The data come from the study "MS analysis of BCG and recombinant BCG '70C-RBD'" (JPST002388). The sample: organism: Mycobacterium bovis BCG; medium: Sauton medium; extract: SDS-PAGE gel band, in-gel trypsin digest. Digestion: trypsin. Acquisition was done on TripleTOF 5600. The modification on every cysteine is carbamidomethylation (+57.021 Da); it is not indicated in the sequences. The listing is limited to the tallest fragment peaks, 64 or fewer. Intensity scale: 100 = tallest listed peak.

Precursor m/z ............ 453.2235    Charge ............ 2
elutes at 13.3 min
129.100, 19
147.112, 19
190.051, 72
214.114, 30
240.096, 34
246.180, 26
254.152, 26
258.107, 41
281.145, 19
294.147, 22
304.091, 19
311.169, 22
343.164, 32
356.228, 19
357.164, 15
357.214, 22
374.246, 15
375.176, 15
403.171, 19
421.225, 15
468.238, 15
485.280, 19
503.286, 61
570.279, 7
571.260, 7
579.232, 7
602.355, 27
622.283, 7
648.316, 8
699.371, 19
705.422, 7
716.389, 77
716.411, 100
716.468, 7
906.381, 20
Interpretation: (+42.01)-M(+15.99)NVEQVK - 0.99
Elemental formula: C37H64N10O14S
Explained intensity: 59%
Bond coverage: 6 of 6
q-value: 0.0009
Residues whose order the peaks leave open: none
Annotated peaks:
  716.389 y(6)
  190.051 b(1)
  503.286 y(4)
  258.107 int EQ
  240.096 b(2)-CH4SO
  602.355 y(5)
  246.180 y(2)
  357.214 y(3)-NH3
  129.100 y(1)-H2O
  304.091 b(2)
  403.171 b(3)
  147.112 y(1)
  356.228 y(3)-H2O
  485.280 y(4)-H2O
  699.371 y(6)-NH3
  374.246 y(3)
  375.176 a(3)